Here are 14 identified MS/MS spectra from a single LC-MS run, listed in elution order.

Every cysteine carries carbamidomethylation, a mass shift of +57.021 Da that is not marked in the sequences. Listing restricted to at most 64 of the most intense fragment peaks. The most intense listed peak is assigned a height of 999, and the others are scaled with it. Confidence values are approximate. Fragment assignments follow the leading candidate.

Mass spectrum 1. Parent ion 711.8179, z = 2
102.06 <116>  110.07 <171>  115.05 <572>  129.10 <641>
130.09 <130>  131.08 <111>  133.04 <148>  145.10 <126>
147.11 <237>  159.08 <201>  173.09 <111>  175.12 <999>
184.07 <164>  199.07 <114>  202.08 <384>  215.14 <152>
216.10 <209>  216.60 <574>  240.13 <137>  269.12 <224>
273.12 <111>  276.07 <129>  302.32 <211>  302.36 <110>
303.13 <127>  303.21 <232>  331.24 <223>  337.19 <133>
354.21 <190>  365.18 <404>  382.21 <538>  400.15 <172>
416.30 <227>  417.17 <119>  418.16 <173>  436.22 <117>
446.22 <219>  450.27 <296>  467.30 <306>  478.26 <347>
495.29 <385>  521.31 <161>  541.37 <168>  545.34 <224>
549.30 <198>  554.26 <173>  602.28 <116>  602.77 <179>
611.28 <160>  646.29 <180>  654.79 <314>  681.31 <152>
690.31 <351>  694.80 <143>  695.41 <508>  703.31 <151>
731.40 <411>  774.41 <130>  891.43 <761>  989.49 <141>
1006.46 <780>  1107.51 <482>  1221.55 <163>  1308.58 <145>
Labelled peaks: E immonium = 102.06; b1 = 115.05; C(cam) immonium = 133.04; y1 = 175.12; b2-H2O = 184.07; b2 = 202.08; internal NT = 216.10; internal DC = 276.07; internal SNT = 303.13; y2 = 303.21; b4-NH3 = 400.15; y3 = 416.30; b4 = 417.17; y7^2 = 446.22; y4 = 545.34; y9^2 = 554.26; y10-H2O^2 = 602.28; y10-NH3^2 = 602.77; y10^2 = 611.28; y11-NH3^2 = 646.29; y11^2 = 654.79; p-NH3^2 = 703.31; y6 = 731.40; y7 = 891.43; y8 = 1006.46; y9 = 1107.51; y10 = 1221.55; y11 = 1308.58
Best candidate: [+43.0058]-ASNTDCGEELKR [fairly confident]
Error: +0.5 ppm
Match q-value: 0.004

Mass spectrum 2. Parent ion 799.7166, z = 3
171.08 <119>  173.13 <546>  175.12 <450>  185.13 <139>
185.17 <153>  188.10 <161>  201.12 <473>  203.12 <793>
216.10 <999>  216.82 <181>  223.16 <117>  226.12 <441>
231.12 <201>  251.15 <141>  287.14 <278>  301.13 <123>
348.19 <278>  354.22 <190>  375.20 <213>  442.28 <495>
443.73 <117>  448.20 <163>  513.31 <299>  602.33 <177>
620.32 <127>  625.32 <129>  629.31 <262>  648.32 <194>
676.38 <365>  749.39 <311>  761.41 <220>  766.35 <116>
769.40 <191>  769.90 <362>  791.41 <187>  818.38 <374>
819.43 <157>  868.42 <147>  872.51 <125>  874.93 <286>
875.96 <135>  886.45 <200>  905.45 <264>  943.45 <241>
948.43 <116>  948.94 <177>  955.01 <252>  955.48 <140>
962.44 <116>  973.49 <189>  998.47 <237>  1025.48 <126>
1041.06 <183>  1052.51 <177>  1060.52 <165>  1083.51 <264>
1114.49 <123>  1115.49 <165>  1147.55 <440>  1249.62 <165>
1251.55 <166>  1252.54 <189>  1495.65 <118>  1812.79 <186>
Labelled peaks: a2 = 173.13; y1 = 175.12; y3^2 = 188.10; b2 = 201.12; y2-NH3 = 287.14; b3 = 348.19; y3 = 375.20; y7^2 = 443.73; internal FYH = 448.20; y5 = 602.33; a5 = 620.32; b10^2 = 625.32; b5 = 648.32; y6 = 749.39; b6 = 761.41; y13-NH3^2 = 766.35; y14^2 = 818.38; y15^2 = 874.93; y7 = 886.45; y16^2 = 943.45; y8-H2O = 955.48; y8 = 973.49; y9 = 1060.52; y10 = 1147.55; b10 = 1249.62
Best candidate: SIFYHISQCISSSHFQVAER at M+1 [confident]
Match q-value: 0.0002

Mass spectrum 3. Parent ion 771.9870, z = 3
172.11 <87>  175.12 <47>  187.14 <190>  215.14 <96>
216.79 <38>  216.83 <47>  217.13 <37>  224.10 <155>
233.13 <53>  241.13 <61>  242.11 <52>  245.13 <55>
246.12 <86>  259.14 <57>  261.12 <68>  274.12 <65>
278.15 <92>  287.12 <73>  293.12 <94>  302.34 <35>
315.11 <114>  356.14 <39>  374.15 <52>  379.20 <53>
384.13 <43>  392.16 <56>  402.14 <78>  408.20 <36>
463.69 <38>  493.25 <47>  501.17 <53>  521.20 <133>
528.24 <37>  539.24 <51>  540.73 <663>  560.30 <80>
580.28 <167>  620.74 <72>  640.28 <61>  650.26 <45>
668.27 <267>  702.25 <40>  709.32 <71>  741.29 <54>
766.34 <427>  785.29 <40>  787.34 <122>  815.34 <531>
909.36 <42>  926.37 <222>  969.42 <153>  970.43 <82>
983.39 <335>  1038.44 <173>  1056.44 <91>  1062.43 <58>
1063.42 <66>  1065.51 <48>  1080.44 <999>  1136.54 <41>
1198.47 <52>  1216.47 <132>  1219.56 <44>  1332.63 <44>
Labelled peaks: a2 = 217.13; b2 = 245.13; y2-NH3 = 261.12; y2 = 278.15; internal CPG = 315.11; y3 = 379.20; internal PYM = 392.16; internal GSCP = 402.14; y8^2 = 463.69; y4 = 493.25; internal PGCGE = 501.17; internal PYME = 521.20; y10^2 = 540.73; y5 = 580.28; y11^2 = 620.74; a5 = 640.28; b5-H2O = 650.26; b5 = 668.27; y6 = 709.32; y7 = 766.34; a6 = 787.34; b6 = 815.34; y8 = 926.37; y9 = 983.39; y10-H2O = 1062.43; y10-NH3 = 1063.42; y10 = 1080.44
Best candidate: FPYMEFP[+15.9949]GSCPGCGESNTMK at M+2 [fairly confident]; else FPYM[+15.9949]EFPGSCPGCGESNTMK at M+2 [doubtful]
Localization is not certain.

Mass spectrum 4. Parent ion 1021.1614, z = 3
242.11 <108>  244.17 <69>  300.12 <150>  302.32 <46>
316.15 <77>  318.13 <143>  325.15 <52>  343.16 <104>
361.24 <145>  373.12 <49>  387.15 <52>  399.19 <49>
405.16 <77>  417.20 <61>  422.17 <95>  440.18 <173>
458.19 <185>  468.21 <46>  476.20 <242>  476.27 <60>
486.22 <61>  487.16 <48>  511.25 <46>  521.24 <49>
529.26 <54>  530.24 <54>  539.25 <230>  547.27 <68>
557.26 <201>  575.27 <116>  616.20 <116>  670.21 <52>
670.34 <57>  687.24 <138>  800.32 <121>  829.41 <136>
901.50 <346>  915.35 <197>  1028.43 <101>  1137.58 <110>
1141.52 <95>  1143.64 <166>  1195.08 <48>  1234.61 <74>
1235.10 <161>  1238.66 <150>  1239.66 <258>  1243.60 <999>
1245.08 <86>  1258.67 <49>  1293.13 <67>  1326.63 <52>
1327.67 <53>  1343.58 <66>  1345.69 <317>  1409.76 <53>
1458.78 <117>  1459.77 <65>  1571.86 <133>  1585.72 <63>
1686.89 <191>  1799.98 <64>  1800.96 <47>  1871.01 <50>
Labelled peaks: b3-H2O = 242.11; internal TTD-H2O = 300.12; internal TDV = 316.15; internal TTD = 318.13; b4-H2O = 343.16; y3 = 361.24; internal PDC = 373.12; internal STTD = 405.16; internal TTDV = 417.20; b5-H2O = 458.19; b5 = 476.20; y4 = 476.27; a6 = 547.27; b6-H2O = 557.26; b6 = 575.27; internal PDCNE = 616.20; internal PDCNEA = 687.24; y8 = 901.50; y20^2 = 1137.58; y10 = 1143.64; y21^2 = 1195.08; y22-H2O^2 = 1234.61; y22-NH3^2 = 1235.10; y22^2 = 1243.60; y11 = 1258.67; y23^2 = 1293.13; y12 = 1345.69; y13 = 1458.78; y14 = 1571.86; y15 = 1686.89; y16 = 1799.98; y17 = 1871.01
Best candidate: ASTTDVPDCNEAIDLISDNKPNTLDTLK at M+1 [confident]
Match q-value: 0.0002

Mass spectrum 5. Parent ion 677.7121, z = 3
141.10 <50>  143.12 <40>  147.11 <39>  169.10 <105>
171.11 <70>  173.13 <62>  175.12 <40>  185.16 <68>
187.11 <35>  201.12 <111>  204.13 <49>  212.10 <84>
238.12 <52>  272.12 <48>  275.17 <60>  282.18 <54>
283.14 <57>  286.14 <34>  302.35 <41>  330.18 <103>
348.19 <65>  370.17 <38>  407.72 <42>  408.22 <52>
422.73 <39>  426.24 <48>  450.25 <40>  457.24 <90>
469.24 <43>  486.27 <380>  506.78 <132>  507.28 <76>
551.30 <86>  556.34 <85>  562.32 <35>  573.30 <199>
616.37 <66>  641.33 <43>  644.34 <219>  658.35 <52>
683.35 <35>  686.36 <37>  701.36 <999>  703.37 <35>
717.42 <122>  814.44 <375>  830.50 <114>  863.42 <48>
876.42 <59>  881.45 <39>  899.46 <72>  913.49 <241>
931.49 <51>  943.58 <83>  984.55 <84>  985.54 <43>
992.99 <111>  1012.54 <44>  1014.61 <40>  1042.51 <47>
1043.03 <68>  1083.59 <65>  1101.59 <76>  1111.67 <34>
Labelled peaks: internal PA-CO = 141.10; internal VA-CO = 143.12; y1 = 147.11; internal PA = 169.10; internal VA = 171.11; a2 = 173.13; y2-NH3 = 187.11; b2 = 201.12; y2 = 204.13; internal NP = 212.10; y3 = 275.17; internal NPA = 283.14; b3-H2O = 330.18; b3 = 348.19; internal NPAS = 370.17; y9^2 = 407.72; y9^2+i = 408.22; internal LTNP = 426.24; y5-NH3 = 469.24; y5 = 486.27; b5 = 562.32; y6 = 573.30; y7 = 644.34; b6-H2O = 658.35; y8-H2O = 683.35; y8 = 701.36; y9 = 814.44; b9 = 931.49; b10-H2O = 1012.54; b11-H2O = 1083.59; b11 = 1101.59
Best candidate: LSFLTNPASVAIIGASPNAGK at M+3 [confident]
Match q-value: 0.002

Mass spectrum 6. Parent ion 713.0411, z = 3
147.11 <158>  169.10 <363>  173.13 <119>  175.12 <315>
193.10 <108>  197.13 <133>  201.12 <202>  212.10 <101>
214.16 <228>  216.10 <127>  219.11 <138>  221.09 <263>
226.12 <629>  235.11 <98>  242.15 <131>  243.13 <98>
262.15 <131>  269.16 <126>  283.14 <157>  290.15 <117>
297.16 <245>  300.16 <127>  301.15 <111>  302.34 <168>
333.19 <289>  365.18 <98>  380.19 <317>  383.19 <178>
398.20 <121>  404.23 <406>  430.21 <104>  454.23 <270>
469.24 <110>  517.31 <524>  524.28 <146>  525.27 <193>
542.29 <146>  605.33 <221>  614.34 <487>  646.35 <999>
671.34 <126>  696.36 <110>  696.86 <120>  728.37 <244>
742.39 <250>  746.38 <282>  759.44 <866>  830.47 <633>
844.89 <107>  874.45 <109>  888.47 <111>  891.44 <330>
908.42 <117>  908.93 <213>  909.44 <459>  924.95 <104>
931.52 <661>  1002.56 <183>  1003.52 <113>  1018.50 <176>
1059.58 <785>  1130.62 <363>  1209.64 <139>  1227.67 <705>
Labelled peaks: internal PA = 169.10; internal LS-CO = 173.13; y1 = 175.12; internal GY-CO = 193.10; internal LS = 201.12; a2 = 214.16; internal AF = 219.11; internal GY = 221.09; internal PAG = 226.12; b2 = 242.15; internal IE = 243.13; y2 = 262.15; internal AAF = 290.15; internal PAGA = 297.16; internal SAAA = 301.15; y3 = 333.19; b4-NH3 = 383.19; internal PAGAT = 398.20; y4 = 404.23; b5-NH3 = 454.23; internal PAGATA = 469.24; y5 = 517.31; b6-H2O = 524.28; b6-NH3 = 525.27; b6 = 542.29; y13-H2O^2 = 605.33; y13^2 = 614.34; y6 = 646.35; b8-H2O = 728.37; b8 = 746.38; y7 = 759.44; y8 = 830.47; b9-H2O = 891.44; b9 = 909.44; y9 = 931.52; y10 = 1002.56; y11 = 1059.58; y12 = 1130.62; y13 = 1227.67
Best candidate: QLSAAAFGYPAGATAIEIAASR at M+1 [confident]
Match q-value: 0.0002

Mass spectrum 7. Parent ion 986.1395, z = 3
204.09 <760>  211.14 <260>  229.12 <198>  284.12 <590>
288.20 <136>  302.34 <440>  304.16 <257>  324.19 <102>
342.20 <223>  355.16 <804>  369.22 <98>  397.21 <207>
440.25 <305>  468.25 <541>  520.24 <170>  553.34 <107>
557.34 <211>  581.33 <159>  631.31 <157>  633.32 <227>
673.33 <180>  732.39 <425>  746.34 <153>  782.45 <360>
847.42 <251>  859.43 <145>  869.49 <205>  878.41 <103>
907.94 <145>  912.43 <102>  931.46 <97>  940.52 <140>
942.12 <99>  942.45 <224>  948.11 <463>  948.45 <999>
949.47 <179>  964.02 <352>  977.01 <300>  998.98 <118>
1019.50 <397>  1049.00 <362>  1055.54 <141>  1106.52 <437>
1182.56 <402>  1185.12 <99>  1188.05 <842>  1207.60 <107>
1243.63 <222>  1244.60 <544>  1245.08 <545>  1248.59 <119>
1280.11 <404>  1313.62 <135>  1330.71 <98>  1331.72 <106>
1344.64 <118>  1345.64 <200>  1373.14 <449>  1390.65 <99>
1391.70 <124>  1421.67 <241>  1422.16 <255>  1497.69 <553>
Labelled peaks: b2 = 211.14; internal PGE = 284.12; y2 = 304.16; internal PGEA = 355.16; a4 = 369.22; b4 = 397.21; a5 = 440.25; b5 = 468.25; y4 = 520.24; a6 = 553.34; b6 = 581.33; internal PGEALY = 631.31; y5 = 633.32; y6 = 732.39; y7 = 847.42; b8 = 859.43; b16-H2O^2 = 878.41; b9-H2O = 942.45; y25^3 = 948.11; y8 = 948.45; y9 = 1019.50; y18^2 = 1049.00; b10-H2O = 1055.54; y19^2 = 1106.52; y10 = 1182.56; y20^2 = 1188.05; y21^2 = 1244.60; y22^2 = 1280.11; y11 = 1313.62; y23^2 = 1344.64; y24^2 = 1373.14; y25^2 = 1421.67; y13 = 1497.69
Best candidate: IPGEALYDTLNRDPSMYATDVLSEER at M+1 [confident]
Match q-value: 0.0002

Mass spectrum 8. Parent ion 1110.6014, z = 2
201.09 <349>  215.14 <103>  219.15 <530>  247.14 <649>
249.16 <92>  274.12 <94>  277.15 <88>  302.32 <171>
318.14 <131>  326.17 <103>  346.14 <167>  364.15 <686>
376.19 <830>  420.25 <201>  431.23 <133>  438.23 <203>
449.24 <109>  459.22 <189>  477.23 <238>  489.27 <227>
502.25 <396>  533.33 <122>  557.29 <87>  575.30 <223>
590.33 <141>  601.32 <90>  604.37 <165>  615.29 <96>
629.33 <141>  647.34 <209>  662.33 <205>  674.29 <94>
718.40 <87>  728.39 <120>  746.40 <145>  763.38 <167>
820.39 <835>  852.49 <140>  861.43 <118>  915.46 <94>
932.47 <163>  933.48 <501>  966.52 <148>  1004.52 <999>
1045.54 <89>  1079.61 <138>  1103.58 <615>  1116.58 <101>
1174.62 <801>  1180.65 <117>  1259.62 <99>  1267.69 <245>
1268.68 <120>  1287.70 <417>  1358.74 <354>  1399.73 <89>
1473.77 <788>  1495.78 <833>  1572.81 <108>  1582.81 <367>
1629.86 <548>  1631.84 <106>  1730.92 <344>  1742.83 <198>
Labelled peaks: internal LT = 215.14; a2 = 219.15; b2 = 247.14; b3 = 376.19; y4 = 438.23; b4 = 489.27; y5 = 575.30; b6-H2O = 629.33; b6 = 647.34; y6 = 662.33; b7-H2O = 728.39; b7 = 746.40; y7 = 763.38; y8 = 820.39; b8 = 861.43; y9-H2O = 915.46; b9 = 932.47; y9 = 933.48; y10 = 1004.52; y11 = 1103.58; y12 = 1174.62; b13-H2O = 1268.68; y13 = 1287.70; y14 = 1358.74; y15 = 1473.77; y17 = 1629.86; y18 = 1730.92
Best candidate: FVELTGVDALAVAIGTSHGAYK at M+1 [fairly confident]
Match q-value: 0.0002

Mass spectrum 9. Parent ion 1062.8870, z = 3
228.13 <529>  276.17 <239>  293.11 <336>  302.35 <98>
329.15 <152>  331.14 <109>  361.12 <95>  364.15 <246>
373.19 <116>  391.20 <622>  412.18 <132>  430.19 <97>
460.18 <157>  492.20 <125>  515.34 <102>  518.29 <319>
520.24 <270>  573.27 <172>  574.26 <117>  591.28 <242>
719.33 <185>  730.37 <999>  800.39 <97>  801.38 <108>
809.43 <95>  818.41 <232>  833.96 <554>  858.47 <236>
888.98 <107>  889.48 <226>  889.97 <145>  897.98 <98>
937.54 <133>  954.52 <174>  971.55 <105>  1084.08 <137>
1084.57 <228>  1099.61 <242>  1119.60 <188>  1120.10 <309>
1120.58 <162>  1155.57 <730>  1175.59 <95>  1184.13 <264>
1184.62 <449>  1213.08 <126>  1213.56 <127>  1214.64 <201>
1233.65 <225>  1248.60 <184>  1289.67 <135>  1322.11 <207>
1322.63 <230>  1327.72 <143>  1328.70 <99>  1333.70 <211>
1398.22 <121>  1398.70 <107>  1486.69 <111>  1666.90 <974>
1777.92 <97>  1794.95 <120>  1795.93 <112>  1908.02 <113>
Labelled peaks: b2 = 228.13; y2 = 276.17; internal YE = 293.11; internal EAQ = 329.15; internal ACV = 331.14; internal EAC = 361.12; internal YEA = 364.15; b3-H2O = 373.19; b3 = 391.20; internal VEAC = 460.18; y4 = 518.29; b4 = 520.24; b5-H2O = 573.27; b5-NH3 = 574.26; b5 = 591.28; b6 = 719.33; y6 = 730.37; b7-H2O = 800.39; b7-NH3 = 801.38; b7 = 818.41; y14^2 = 833.96; y7 = 858.47; y15-H2O^2 = 888.98; y15-H2O^2+i = 889.48; y15^2 = 897.98; y16^2 = 954.52; y8 = 971.55; y18^2 = 1084.08; y18^2+i = 1084.57; y9 = 1099.61; y19^2 = 1119.60; y19^2+i = 1120.10; y20-NH3^2 = 1175.59; y10 = 1214.64; y21^2 = 1233.65; y11 = 1327.72; y14 = 1666.90; y15-NH3 = 1777.92; y15 = 1794.95
Best candidate: NLYEAQVEACVLQPELLDQLKPDLETR at M+2 [fairly confident]
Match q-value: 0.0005

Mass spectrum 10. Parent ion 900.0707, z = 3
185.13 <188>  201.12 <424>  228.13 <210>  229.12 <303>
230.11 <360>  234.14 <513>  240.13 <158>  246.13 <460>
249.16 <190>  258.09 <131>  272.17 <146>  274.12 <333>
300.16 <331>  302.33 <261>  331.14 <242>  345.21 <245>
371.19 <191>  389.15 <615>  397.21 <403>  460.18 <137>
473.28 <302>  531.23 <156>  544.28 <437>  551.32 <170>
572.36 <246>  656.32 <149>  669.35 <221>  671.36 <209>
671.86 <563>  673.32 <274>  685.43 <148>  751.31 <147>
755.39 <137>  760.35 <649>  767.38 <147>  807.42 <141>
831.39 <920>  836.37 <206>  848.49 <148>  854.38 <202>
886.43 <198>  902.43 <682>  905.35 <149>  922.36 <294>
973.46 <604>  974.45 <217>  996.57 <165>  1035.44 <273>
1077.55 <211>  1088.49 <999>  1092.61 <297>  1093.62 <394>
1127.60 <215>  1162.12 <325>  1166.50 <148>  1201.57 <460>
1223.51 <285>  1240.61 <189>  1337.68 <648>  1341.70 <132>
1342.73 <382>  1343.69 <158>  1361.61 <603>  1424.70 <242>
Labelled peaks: b2 = 185.13; internal ID-CO = 201.12; internal ID = 229.12; internal AAS = 230.11; y2 = 234.14; internal IC-CO = 246.13; internal IC = 274.12; b3 = 300.16; internal GIC = 331.14; internal CID = 389.15; y3 = 397.21; internal IDAC = 460.18; b5 = 531.23; y4 = 544.28; y5 = 673.32; b7 = 751.31; y6 = 760.35; y7 = 831.39; y8 = 902.43; b9-NH3 = 905.35; b9 = 922.36; y9 = 973.46; y10 = 1088.49; b11 = 1166.50; y11 = 1201.57; b12 = 1223.51; y12 = 1361.61
Best candidate: AIDACGYNGLMGICIDAAASEFYSK at M+1 [confident]
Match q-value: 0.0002

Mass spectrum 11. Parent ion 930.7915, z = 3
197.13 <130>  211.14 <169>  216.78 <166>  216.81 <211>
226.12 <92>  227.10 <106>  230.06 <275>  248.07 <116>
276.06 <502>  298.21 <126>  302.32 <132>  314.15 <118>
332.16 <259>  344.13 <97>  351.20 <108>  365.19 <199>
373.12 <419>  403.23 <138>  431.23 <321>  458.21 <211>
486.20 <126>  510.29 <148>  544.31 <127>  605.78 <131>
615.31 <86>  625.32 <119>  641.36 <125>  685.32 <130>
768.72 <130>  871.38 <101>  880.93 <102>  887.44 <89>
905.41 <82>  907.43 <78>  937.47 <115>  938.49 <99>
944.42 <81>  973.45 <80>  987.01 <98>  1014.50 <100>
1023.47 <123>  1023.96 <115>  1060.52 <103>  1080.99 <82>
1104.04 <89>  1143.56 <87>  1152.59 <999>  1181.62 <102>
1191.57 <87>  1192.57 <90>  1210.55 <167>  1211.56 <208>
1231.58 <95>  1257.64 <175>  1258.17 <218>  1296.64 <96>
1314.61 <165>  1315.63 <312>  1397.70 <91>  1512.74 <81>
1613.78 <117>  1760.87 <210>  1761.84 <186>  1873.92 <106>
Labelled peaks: a2 = 248.07; b2 = 276.06; internal PSF-H2O = 314.15; internal PSF = 332.16; b3 = 373.12; internal PSFV = 431.23; a4 = 458.21; b4 = 486.20; y4 = 510.29; internal PSFVI = 544.31; y5 = 625.32; internal PLPSFV = 641.36; y15^2 = 880.93; y16^2 = 937.47; y17^2 = 987.01; y18^2 = 1060.52; y19^2 = 1104.04; y20-H2O^2 = 1143.56; y20^2 = 1152.59; y10 = 1181.62; y22^2 = 1257.64; y12 = 1397.70; y13 = 1512.74; y14 = 1613.78; y15 = 1760.87; y16 = 1873.92
Best candidate: CDPLPSFVIFTDTDKDTLVDSYLK at M+1 [confident]
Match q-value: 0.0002

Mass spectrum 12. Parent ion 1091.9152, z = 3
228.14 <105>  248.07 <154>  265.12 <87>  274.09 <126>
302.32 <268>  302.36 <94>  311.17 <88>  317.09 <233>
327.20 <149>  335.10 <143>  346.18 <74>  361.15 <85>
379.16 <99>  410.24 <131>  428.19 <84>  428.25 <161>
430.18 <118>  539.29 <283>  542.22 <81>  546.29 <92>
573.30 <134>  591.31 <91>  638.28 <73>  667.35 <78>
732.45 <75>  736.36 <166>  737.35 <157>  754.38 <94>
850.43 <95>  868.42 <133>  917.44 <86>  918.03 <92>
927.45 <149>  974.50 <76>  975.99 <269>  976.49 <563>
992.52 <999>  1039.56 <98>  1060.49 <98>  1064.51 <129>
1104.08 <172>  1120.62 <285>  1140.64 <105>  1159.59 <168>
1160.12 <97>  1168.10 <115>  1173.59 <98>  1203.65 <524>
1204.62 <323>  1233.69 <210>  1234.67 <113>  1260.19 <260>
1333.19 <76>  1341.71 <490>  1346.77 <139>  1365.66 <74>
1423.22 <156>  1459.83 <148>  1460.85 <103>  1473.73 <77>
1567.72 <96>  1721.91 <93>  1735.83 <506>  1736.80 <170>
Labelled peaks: internal LN = 228.14; internal TY = 265.12; b3 = 327.20; internal NTY-H2O = 361.15; internal NTY = 379.16; b4-H2O = 410.24; b4 = 428.25; y5 = 539.29; internal NTYY = 542.22; b5-H2O = 573.30; b5 = 591.31; y6 = 667.35; b6-H2O = 736.36; b6-NH3 = 737.35; b6 = 754.38; b7-NH3 = 850.43; y16^2 = 918.03; y9-H2O = 974.50; y9 = 992.52; y18^2 = 1039.56; y19^2 = 1104.08; y10 = 1120.62; y20-NH3^2 = 1159.59; y20^2 = 1168.10; y21^2 = 1203.65; y11 = 1233.69; y22^2 = 1260.19; y23-NH3^2 = 1333.19; y23^2 = 1341.71; y12 = 1346.77; y24^2 = 1423.22
Best candidate: VLNTYYIAQENELFDLLLKPVEQPSHAK at M+1 [confident]
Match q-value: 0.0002

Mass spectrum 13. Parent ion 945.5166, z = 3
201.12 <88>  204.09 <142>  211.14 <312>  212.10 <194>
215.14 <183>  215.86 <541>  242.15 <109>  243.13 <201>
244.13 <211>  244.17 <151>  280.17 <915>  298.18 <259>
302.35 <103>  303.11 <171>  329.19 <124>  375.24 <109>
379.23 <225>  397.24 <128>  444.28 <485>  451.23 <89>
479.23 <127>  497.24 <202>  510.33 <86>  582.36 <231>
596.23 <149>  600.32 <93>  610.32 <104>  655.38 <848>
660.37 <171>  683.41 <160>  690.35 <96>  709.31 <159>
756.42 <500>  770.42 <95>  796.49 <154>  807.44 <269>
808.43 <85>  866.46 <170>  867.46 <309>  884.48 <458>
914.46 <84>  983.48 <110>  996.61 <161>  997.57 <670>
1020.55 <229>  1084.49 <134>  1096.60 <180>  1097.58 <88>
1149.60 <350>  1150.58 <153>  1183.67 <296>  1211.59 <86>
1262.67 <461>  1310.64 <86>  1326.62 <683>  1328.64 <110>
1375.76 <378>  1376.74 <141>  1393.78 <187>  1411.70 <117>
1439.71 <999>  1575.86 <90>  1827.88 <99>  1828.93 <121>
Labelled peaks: internal LS = 201.12; internal IP = 211.14; internal PN = 212.10; a2 = 215.14; internal LQ = 242.15; b2 = 243.13; internal PLS-H2O = 280.17; internal PLS = 298.18; internal PLSV = 397.24; y4 = 444.28; internal PLSVL = 510.33; y6 = 655.38; y7 = 756.42; y8-NH3 = 867.46; y8 = 884.48; b8 = 983.48; y9 = 997.57; y11 = 1183.67; b10 = 1211.59; b11 = 1326.62; a12 = 1411.70; b12 = 1439.71
Best candidate: LEFIDIHDIDDIPLSVLQTPNPSLK at M+2 [fairly confident]
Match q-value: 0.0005

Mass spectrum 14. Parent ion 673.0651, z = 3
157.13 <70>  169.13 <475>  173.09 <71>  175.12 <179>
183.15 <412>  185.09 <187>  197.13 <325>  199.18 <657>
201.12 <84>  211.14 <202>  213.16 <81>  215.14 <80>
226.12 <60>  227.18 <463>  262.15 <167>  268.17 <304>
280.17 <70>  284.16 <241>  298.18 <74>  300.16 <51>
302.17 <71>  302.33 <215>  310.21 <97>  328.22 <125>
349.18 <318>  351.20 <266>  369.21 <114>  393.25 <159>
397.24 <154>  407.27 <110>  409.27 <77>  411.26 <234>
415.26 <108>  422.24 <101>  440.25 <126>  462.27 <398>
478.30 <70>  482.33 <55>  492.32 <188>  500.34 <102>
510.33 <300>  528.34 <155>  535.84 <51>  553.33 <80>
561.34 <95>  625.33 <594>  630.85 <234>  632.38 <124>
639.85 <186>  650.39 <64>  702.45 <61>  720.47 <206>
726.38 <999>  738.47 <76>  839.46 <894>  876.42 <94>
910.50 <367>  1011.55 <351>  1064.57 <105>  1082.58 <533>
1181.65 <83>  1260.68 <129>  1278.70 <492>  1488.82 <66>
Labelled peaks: internal VP-CO = 169.13; internal AT = 173.09; y1 = 175.12; internal PI-CO = 183.15; internal VP = 197.13; a2 = 199.18; internal TV = 201.12; internal PI = 211.14; internal LT = 215.14; b2 = 227.18; y2 = 262.15; internal PVA = 268.17; internal TVP-H2O = 280.17; internal TTV-H2O = 284.16; internal TVP = 298.18; internal TTV = 302.17; b3-H2O = 310.21; b3 = 328.22; y3 = 349.18; internal PVAT = 369.21; internal VPIP = 407.27; b4-H2O = 411.26; internal LTTV = 415.26; internal PVATA = 440.25; y4 = 462.27; internal PIPVA = 478.30; a5 = 500.34; b5-H2O = 510.33; b5 = 528.34; internal PVATAI = 553.33; y5 = 625.33; y12-H2O^2 = 630.85; y12^2 = 639.85; b7-H2O = 720.47; y6 = 726.38; b7 = 738.47; y7 = 839.46; y8 = 910.50; y9 = 1011.55; y10-H2O = 1064.57; y10 = 1082.58; y11 = 1181.65; y12 = 1278.70
Best candidate: LLTTVPIPVATAITYLSSR at M+1 [confident]
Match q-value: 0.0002

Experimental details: Taxon: Giardia duodenalis assemblage B. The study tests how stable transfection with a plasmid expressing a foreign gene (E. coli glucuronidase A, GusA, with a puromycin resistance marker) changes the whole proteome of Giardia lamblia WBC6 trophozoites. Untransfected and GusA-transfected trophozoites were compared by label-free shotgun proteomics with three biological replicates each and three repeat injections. Conditions of this sample: strain: WBC6; material: trophozoites; genotype: wild type (untransfected); medium: modified TYI-S-33. The proteins had been digested by trypsin. Setup: Q Exactive HF, HCD.